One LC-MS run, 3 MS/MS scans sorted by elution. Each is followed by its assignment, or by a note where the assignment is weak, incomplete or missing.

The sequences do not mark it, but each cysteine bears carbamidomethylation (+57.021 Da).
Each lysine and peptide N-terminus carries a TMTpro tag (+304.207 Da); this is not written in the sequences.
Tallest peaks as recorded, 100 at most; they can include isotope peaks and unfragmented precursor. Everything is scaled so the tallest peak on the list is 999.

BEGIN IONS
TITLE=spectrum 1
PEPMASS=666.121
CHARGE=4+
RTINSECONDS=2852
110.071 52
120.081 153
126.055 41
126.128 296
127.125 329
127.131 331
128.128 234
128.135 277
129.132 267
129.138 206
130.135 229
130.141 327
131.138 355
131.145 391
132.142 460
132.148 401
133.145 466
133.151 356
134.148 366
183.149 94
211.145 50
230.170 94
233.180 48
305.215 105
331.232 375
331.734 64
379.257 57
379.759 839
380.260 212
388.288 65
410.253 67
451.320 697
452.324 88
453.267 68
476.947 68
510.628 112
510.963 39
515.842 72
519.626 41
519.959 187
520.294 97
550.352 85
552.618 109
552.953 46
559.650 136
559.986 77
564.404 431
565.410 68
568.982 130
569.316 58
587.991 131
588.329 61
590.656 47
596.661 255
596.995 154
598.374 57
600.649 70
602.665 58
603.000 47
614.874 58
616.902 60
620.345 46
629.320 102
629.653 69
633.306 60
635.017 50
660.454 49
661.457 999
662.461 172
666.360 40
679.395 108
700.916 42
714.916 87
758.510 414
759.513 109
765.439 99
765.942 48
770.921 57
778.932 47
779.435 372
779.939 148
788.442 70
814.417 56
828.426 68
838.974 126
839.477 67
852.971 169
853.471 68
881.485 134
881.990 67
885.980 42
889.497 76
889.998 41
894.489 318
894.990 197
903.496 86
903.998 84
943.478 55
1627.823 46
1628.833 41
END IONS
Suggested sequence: RKHS(ph)EEAEFTPPLK [confident]
Protein match: DNA-directed RNA polymerase I subunit RPA43 (POLR1F, Q3B726)
Peak labels:
m/z 110.071: H immonium
m/z 120.081: F immonium
m/z 126.128: reporter
m/z 127.125: reporter
m/z 127.131: reporter
m/z 128.128: reporter
m/z 128.135: reporter
m/z 129.132: reporter
m/z 129.138: reporter
m/z 130.135: reporter
m/z 130.141: reporter
m/z 131.138: reporter
m/z 131.145: reporter
m/z 132.142: reporter
m/z 132.148: reporter
m/z 133.145: reporter
m/z 133.151: reporter
m/z 134.148: reporter
m/z 183.149: int(PL-CO)
m/z 211.145: int(PL)
m/z 305.215: whole tag
m/z 331.232: y3++
m/z 331.734: y3++ M+1
m/z 379.759: y4++
m/z 380.260: y4++ M+1
m/z 451.320: y1+
m/z 452.324: y1+ M+1
m/z 515.842: b3++
m/z 550.352: b4-H3PO4++
m/z 552.618: b8+++
m/z 552.953: b8+++ M+1
m/z 564.404: y2+
m/z 565.410: y2+ M+1
m/z 614.874: b5-H3PO4++
m/z 661.457: y3+
m/z 662.461: y3+ M+1
m/z 679.395: b6-H3PO4++
m/z 714.916: b7-H3PO4++
m/z 758.510: y4+
m/z 759.513: y4+ M+1
m/z 779.435: b8-H3PO4++
m/z 779.939: b8-H3PO4++ M+1
m/z 828.426: b8++
m/z 852.971: b9-H3PO4++
m/z 853.471: b9-H3PO4++ M+1
m/z 903.496: b10-H3PO4++
m/z 903.998: b10-H3PO4++ M+1
m/z 943.478: b10-H2O++

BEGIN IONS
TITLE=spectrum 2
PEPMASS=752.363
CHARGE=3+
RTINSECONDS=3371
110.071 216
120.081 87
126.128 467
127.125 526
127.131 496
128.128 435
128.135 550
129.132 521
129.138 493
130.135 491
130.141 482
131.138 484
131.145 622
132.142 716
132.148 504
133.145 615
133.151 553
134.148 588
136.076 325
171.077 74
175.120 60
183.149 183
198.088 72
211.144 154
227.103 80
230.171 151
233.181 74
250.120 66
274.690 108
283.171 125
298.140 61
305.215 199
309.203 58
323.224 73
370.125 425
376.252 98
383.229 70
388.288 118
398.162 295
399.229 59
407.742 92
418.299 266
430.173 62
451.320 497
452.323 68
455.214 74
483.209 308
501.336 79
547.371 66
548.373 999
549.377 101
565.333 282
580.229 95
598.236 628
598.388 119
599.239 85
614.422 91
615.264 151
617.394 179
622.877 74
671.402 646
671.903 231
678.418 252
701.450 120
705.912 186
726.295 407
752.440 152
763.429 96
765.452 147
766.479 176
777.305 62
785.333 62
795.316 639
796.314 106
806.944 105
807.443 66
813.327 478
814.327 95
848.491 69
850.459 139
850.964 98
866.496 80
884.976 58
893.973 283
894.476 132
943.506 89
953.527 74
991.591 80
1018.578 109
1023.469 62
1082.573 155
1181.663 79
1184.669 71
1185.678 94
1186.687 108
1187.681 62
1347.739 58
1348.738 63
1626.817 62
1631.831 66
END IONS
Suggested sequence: LM(ox)LSTSEYS(ph)QS(ph)PK [leaning] / LM(ox)LSTSEY(ph)SQS(ph)PK [doubtful]
Protein match: TP53-binding protein 1 (TP53BP1, Q12888)
Peak labels for the leading candidate:
m/z 126.128: reporter
m/z 127.125: reporter
m/z 127.131: reporter
m/z 128.128: reporter
m/z 128.135: reporter
m/z 129.132: reporter
m/z 129.138: reporter
m/z 130.135: reporter
m/z 130.141: reporter
m/z 131.138: reporter
m/z 131.145: reporter
m/z 132.142: reporter
m/z 132.148: reporter
m/z 133.145: reporter
m/z 133.151: reporter
m/z 134.148: reporter
m/z 136.076: Y immonium
m/z 274.690: y2++
m/z 305.215: whole tag
m/z 309.203: y3-H3PO4++
m/z 418.299: b1+
m/z 451.320: y1+
m/z 452.323: y1+ M+1
m/z 501.336: b2-CH4SO+
m/z 548.373: y2+
m/z 549.377: y2+ M+1
m/z 565.333: b2+
m/z 614.422: b3-CH4SO+
m/z 617.394: y3-H3PO4+
m/z 678.418: b3+
m/z 701.450: b4-CH4SO+
m/z 765.452: b4+
m/z 848.491: b5-H2O+
m/z 866.496: b5+
m/z 953.527: b6+
m/z 1018.578: b7-CH4SO+
m/z 1082.573: b7+

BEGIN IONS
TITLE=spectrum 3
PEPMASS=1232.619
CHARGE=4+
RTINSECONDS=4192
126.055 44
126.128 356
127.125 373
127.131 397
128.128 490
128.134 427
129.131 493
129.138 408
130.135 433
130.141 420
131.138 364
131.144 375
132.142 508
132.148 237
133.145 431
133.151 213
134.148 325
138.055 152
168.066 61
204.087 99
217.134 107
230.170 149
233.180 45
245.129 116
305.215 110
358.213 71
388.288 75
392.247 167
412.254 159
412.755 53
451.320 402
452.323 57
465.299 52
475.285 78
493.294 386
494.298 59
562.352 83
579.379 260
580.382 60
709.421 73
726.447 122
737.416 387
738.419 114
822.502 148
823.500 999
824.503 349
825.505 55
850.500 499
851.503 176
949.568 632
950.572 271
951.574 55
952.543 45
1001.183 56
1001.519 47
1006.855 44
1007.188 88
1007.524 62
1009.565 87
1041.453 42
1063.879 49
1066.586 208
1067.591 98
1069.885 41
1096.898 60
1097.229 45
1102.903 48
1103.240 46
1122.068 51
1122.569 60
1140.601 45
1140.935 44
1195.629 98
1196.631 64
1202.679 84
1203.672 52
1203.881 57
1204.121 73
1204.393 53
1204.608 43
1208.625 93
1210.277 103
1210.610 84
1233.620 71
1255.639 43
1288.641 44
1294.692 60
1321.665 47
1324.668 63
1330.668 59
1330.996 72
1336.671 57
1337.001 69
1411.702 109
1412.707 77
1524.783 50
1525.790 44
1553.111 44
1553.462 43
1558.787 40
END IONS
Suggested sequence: STPFIVPSS(ph)PTEQEGRQDKPMDTSVLSEEGGEPFQK [leaning] / STPFIVPS(ph)SPTEQEGRQDKPMDTSVLSEEGGEPFQK [doubtful]
Protein match: TP53-binding protein 1 (TP53BP1, Q12888)
Peak labels for the leading candidate:
m/z 126.128: reporter
m/z 127.125: reporter
m/z 127.131: reporter
m/z 128.128: reporter
m/z 128.134: reporter
m/z 129.131: reporter
m/z 129.138: reporter
m/z 130.135: reporter
m/z 130.141: reporter
m/z 131.138: reporter
m/z 131.144: reporter
m/z 132.142: reporter
m/z 132.148: reporter
m/z 133.145: reporter
m/z 133.151: reporter
m/z 134.148: reporter
m/z 217.134: int(PF-CO)
m/z 245.129: int(PF)
m/z 305.215: whole tag
m/z 358.213: int(PFI)
m/z 392.247: b1+
m/z 412.254: y4++
m/z 412.755: y4++ M+1
m/z 451.320: y1+
m/z 452.323: y1+ M+1
m/z 465.299: a2+
m/z 475.285: b2-H2O+
m/z 493.294: b2+
m/z 494.298: b2+ M+1
m/z 562.352: a3+
m/z 579.379: y2+
m/z 580.382: y2+ M+1
m/z 709.421: y3-NH3+
m/z 726.447: y3+
m/z 737.416: b4+
m/z 738.419: b4+ M+1
m/z 822.502: a5+
m/z 823.500: y4+
m/z 824.503: y4+ M+1
m/z 825.505: y4+ M+2
m/z 850.500: b5+
m/z 851.503: b5+ M+1
m/z 949.568: b6+
m/z 950.572: b6+ M+1
m/z 951.574: b6+ M+2
m/z 952.543: y5+
m/z 1009.565: y6+
m/z 1066.586: y7+
m/z 1067.591: y7+ M+1
m/z 1122.068: b18-H3PO4++
m/z 1122.569: b18-H3PO4++ M+1
m/z 1195.629: y8+
m/z 1196.631: y8+ M+1
m/z 1202.679: b9-H3PO4+
m/z 1203.672: b9-H3PO4+ M+1
m/z 1324.668: y9+
m/z 1411.702: y10+
m/z 1412.707: y10+ M+1
m/z 1524.783: y11+
m/z 1525.790: y11+ M+1

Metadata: Source species: Homo sapiens. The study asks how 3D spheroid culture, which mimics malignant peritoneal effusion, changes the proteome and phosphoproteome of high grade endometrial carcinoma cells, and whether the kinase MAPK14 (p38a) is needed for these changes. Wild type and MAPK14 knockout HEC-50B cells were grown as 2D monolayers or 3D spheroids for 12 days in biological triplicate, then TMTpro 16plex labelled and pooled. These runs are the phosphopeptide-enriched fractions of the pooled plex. Proteolysis: trypsin. MS/MS on Orbitrap Exploris 480, fragmentation by HCD.